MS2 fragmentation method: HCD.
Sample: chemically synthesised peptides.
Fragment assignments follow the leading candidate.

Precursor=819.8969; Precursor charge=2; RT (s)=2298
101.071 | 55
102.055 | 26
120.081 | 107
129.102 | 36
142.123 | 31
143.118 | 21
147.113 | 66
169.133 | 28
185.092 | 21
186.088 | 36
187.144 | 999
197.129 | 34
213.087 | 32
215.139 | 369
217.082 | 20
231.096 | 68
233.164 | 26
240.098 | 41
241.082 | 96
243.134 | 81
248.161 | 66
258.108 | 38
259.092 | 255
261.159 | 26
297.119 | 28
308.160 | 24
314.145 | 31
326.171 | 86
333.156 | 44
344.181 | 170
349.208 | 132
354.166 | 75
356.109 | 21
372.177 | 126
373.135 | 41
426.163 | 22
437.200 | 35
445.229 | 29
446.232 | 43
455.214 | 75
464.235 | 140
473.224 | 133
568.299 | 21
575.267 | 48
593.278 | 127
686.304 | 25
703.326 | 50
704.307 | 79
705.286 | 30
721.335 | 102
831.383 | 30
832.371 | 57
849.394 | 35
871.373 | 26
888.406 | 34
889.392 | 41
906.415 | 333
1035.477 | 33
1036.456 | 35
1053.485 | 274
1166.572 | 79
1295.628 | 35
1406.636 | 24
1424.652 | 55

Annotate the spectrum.
101.071 (imm Q); 102.055 (imm E); 120.081 (imm F); 129.102 (y1-H2O); 147.113 (y1); 186.088 (int(GQ)); 187.144 (a2); 197.129 (b2-H2O); 215.139 (b2); 217.082 (int(DT)); 231.096 (int(EE-CO)); 233.164 (int(LF-CO)); 240.098 (int(QE-H2O)); 241.082 (int(EE-H2O)); 243.134 (int(IE)); 248.161 (y2); 258.108 (int(QE)); 259.092 (int(EE)); 261.159 (int(LF)); 314.145 (int(GQQ)); 326.171 (b3-H2O); 333.156 (int(FGQ)); 344.181 (b3); 349.208 (y3); 354.166 (int(IEE-H2O)); 372.177 (int(IEE)); 373.135 (int(QED)); 445.229 (a4); 455.214 (b4-H2O); 464.235 (y4); 473.224 (b4); 568.299 (b5-H2O); 575.267 (y5-H2O); 593.278 (y5); 703.326 (y6-H2O); 704.307 (y6-NH3); 721.335 (y6); 831.383 (y7-H2O); 832.371 (y7-NH3); 849.394 (y7); 888.406 (y8-H2O); 889.392 (y8-NH3); 906.415 (y8); 1035.477 (y9-H2O); 1036.456 (y9-NH3); 1053.485 (y9); 1166.572 (y10); 1406.636 (y12-H2O); 1424.652 (y12)

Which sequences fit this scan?
1. TIEELFGQQEDTTK (99%)

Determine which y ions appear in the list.
y1, y2, y3, y4, y5, y6, y7, y8, y9, y10 and y12.

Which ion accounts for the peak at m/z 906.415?
That's y8 at m/z 906.415, in other words the last 8 residues (GQQEDTTK), charge 1+.

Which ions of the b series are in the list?
b2, b3 and b4.

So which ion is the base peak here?
m/z 187.144: a2, the first 2 residues (TI), charge 1+, minus CO.